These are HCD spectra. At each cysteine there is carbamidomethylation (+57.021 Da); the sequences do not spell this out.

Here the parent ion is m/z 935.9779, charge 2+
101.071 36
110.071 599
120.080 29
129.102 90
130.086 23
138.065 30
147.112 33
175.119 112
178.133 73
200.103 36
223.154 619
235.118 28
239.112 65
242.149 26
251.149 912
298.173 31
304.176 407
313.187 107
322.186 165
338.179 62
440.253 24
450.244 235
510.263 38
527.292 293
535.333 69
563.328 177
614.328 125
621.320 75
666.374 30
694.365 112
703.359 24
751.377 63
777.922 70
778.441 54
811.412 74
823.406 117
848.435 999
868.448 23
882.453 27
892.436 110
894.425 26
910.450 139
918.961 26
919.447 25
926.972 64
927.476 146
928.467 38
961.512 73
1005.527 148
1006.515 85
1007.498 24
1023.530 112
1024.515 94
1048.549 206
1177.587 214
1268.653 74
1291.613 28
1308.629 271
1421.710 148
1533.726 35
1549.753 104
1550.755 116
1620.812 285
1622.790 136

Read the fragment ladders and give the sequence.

For the precursor at m/z 935.9779 in charge state 2+, the neutral mass is 1869.941 Da.

Reading the y ions from the C-terminus, with water plus a proton (19.018) as the start:
y1 175.119: +156.101 = R
y ion 527.292: +352.173 = an unread stretch
y ion 614.328: +87.036 = S
y ion 751.377: +137.049 = H
y ion 848.435: +97.058 = P
y ion 961.512: +113.077 = L/I
y ion 1048.549: +87.037 = S
y ion 1177.587: +129.038 = E
y ion 1308.629: +131.042 = M
y ion 1421.710: +113.081 = L/I
y ion 1549.753: +128.043 = Q
How far from the last y ion to MH+? 321.20 = an unread stretch

b series read N-terminus first; origin at a proton (1.007):
b2 251.149: +250.142 = tentatively H + L/I, order unknown
b3 322.186: +71.037 = A
b4 450.244: +128.058 = Q
b5 563.328: +113.084 = L/I
b6 694.365: +131.037 = M
b7 823.406: +129.041 = E
b8 910.450: +87.044 = S
b9 1023.530: +113.080 = L/I

Together the steps give <gap 250.142>AQLMESLPHS<gap 352.173>R, with each open stretch written as its mass. I and L are not distinguished.

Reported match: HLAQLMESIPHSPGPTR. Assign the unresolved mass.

HL weighs 250.143, for the gap of 250.142.
PGPT weighs 352.175, for the gap of 352.173.
Total: 1869.952 Da calculated, 1869.941 Da from the precursor.

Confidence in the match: confident, 99%
Fragment matches:
- 101.071: Q immonium
- 110.071: H immonium
- 175.119: y1
- 200.103: int AQ
- 223.154: a2
- 235.118: int PH
- 242.149: int QL
- 251.149: b2
- 298.173: int SIP
- 304.176: b3-18
- 313.187: int LAQ
- 322.186: b3
- 450.244: b4
- 510.263: y5-17
- 527.292: y5
- 535.333: a5
- 563.328: b5
- 614.328: y6
- 666.374: a6
- 694.365: b6
- 751.377: y7
- 823.406: b7
- 848.435: y8
- 882.453: a8
- 892.436: b8-18
- 910.450: b8
- 926.972: p-18^2
- 927.476: p-17^2
- 961.512: y9
- 1005.527: b9-18
- 1006.515: b9-17
- 1023.530: b9
- 1048.549: y10
- 1177.587: y11
- 1291.613: y12-17
- 1308.629: y12
- 1421.710: y13
- 1549.753: y14
- 1550.755: y14 iso1
- 1620.812: y15